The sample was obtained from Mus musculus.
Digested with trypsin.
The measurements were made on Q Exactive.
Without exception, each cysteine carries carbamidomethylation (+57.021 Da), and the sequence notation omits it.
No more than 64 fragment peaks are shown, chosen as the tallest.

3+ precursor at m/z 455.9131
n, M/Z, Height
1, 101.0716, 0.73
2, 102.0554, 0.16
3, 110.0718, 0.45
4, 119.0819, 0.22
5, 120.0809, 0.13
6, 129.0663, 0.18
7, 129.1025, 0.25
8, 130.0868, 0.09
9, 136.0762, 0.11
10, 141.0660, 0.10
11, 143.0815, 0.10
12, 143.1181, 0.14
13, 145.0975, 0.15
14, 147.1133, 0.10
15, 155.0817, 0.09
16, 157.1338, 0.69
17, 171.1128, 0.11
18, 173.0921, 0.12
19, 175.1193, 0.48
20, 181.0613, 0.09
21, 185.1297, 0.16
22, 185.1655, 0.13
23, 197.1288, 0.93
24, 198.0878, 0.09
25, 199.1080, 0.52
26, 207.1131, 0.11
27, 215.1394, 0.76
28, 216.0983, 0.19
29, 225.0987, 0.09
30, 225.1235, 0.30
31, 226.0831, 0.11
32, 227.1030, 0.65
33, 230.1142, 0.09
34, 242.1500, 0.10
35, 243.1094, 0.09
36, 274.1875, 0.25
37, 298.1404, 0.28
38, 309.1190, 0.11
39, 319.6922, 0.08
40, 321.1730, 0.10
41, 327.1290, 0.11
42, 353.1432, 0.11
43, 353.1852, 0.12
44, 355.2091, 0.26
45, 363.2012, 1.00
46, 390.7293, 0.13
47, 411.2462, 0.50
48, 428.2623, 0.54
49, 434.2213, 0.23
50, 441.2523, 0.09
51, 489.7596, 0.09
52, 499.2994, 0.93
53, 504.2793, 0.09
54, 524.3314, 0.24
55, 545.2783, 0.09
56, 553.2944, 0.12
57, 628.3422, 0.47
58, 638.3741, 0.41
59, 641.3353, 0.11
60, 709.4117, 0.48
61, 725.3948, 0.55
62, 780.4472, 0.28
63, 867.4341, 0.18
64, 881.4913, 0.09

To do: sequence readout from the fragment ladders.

With m/z 455.9131 and charge 3+, the precursor has a neutral mass of 1364.717 Da.

y series, read from the C-terminus, starting from water plus a proton (19.018):
y1 175.1193: +156.1015 = R
y2 274.1875: +99.0682 = V
y3 411.2462: +137.0587 = H
y4 524.3314: +113.0852 = L/I
y5 638.3741: +114.0427 = N
y6 709.4117: +71.0376 = A
y7 780.4472: +71.0355 = A
y8 881.4913: +101.0441 = T
Difference between MH+ and the last y ion: 484.23 = a stretch that the mass alone does not identify

These steps get as far as <gap 484.23>TAANLHVR, leaving the gaps open. L stands for leucine or isoleucine, which have the same mass.

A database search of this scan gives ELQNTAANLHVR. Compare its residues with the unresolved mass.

ELQN weighs 484.228, for the gap of 484.23.
Calculated mass 1364.716 Da; observed 1364.717 Da.

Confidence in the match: high
Peaks accounted for:
* 101.0716 = Imm-Q
* 102.0554 = a1
* 110.0718 = Imm-H
* 175.1193 = y1
* 215.1394 = a2
* 225.1235 = b2-H2O
* 274.1875 = y2
* 319.6922 = y5++
* 353.1852 = b3-H2O
* 355.2091 = y6++
* 390.7293 = y7++
* 411.2462 = y3
* 441.2523 = y8++
* 489.7596 = y9-NH3++
* 524.3314 = y4
* 553.2944 = y10-H2O++
* 638.3741 = y5
* 709.4117 = y6
* 780.4472 = y7
* 881.4913 = y8